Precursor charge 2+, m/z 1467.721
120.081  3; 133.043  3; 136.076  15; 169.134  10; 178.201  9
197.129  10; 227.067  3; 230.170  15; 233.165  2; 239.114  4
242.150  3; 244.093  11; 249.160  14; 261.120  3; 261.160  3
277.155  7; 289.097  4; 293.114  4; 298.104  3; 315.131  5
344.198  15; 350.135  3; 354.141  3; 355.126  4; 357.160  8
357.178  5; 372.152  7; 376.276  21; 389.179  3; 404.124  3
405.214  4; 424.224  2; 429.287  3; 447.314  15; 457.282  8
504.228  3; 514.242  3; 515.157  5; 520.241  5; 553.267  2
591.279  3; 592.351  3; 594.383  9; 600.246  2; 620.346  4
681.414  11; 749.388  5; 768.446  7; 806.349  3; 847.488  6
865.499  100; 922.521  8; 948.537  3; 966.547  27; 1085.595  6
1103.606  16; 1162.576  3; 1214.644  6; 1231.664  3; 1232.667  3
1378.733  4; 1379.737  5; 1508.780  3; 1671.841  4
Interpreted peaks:
- F immonium, 120.08
- C(cam) immonium, 133.04
- Y immonium, 136.08
- int PV-CO, 169.13
- int PV, 197.13
- tag ion, 230.17
- int FL-CO, 233.17
- int HT, 239.11
- int LQ, 242.15
- int QD, 244.09
- a2, 249.16
- int FL, 261.16
- b2, 277.16
- int AGC[Carbamidomethyl], 289.10
- int YE, 293.11
- int QDA, 315.13
- int PVF, 344.20
- int C[Carbamidomethyl]PV, 357.16
- int LQD, 357.18
- int QDAG, 372.15
- y1, 376.28
- int DAGC[Carbamidomethyl], 404.12
- b3, 405.21
- int FLY, 424.22
- y2, 447.31
- int PVFL, 457.28
- int C[Carbamidomethyl]PVF, 504.23
- int FQHT, 514.24
- b4, 520.24
- int FLYE, 553.27
- b5, 591.28
- y3, 594.38
- int PVFLY, 620.35
- y4, 681.41
- int PVFLYE, 749.39
- y5, 768.45
- y6-H2O, 847.49
- y6, 865.50
- y7-H2O, 948.54
- y7, 966.55
- y8-H2O, 1085.60
- y8, 1103.61
- y9-NH3, 1214.64
- y9, 1231.66
- y9 13C, 1232.67
- y10, 1378.73
- y10 13C, 1379.74
Ranking:
#1 YLQDAGC[Carbamidomethyl]PVFLYEFQHTPSSFAK[TMT6plex] - 0.99
Formula: C134[13C]4H197N30[15N]O38S
Calculated mass: 2933.4261 Da
Share of listed intensity explained: 87%
Bonds covered: 14 of 22
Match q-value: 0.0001
Measured neutral mass: 2933.427 Da

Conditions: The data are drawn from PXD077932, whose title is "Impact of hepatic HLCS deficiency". Species sampled: Mus musculus. Experimental condition: run type: fraction series; material: liver; genotype: Hlcs floxed; time: 24 h fasted; tmt mix: eGFP-injected control and iCre-injected Hlcs liver knockout; fraction: 4. Cleaved with trypsin. Fragmentation: HCD; instrument: Orbitrap Fusion Lumos.